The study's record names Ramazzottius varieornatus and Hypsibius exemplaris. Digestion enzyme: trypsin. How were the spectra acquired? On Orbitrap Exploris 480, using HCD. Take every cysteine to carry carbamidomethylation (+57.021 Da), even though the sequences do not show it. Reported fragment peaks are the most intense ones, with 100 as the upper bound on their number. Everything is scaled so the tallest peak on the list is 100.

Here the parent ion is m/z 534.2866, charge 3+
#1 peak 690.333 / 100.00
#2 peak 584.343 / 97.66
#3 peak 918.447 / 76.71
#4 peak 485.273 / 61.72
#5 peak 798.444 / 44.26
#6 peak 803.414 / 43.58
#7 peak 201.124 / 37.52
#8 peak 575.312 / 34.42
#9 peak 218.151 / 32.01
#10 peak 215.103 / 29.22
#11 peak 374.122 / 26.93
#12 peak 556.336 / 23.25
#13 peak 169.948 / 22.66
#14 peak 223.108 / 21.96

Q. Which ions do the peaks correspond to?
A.
218.151 y2
575.312 y5
690.333 y6
803.414 y7
918.447 y8
485.273 b5
584.343 b6
798.444 b8
201.124 y2-NH3
215.103 VD internal
374.122 DEE internal

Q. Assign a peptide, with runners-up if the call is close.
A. GKGEIVVDLDEEVAK, near certain

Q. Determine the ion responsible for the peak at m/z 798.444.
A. The ion at m/z 798.444 is b8, corresponding to the first 8 residues (GKGEIVVD), charge 1+.

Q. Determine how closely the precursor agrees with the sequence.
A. The error is +1.5 ppm, given a calculated m/z of 534.2858.

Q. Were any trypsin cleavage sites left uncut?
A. The count is 1, after K2.